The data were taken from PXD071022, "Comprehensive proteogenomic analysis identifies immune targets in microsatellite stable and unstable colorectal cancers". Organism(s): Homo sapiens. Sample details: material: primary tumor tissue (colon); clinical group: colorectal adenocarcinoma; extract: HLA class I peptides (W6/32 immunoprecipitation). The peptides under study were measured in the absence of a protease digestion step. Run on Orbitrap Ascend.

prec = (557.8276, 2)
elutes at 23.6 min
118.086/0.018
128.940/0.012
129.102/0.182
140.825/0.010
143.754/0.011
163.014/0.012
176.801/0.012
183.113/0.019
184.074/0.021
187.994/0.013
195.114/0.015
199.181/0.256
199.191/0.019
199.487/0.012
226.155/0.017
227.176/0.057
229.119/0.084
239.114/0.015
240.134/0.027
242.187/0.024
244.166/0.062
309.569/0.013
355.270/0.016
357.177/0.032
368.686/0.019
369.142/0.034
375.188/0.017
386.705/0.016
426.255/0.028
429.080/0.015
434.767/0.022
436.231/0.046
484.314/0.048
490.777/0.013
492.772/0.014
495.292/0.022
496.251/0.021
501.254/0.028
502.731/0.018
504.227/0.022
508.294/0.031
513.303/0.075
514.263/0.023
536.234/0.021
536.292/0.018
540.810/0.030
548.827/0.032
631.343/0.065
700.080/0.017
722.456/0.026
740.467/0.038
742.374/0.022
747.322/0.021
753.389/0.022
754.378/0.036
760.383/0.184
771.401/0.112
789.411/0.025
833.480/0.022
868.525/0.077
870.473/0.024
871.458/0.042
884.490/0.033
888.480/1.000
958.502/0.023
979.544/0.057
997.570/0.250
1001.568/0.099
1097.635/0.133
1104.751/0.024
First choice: LLKEKQQEV - near certain
Modified residues: none
Calculated mass: 1113.6394 Da
Cleavages seen: 7 of 8
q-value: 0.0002
Source protein: Golgin subfamily B member 1 (GOLGB1, Q14789)
Residues: 2013-2021
Fragment matches:
118.086  y1
375.188  y3
631.343  y5
760.383  y6
888.480  y7
1001.568  y8
227.176  b2
355.270  b3
484.314  b4
740.467  b6
868.525  b7
434.767  b7++
997.570  b8
229.119  y2-H2O
357.177  y3-H2O
742.374  y6-H2O
870.473  y7-H2O
871.458  y7-NH3
436.231  y7-NH3++
492.772  y8-NH3++
722.456  b6-H2O
426.255  b7-NH3++
490.777  b8-NH3++
199.181  a2
548.827  precursor-H2O++
242.187  int(LK)
514.263  int(EKQQ)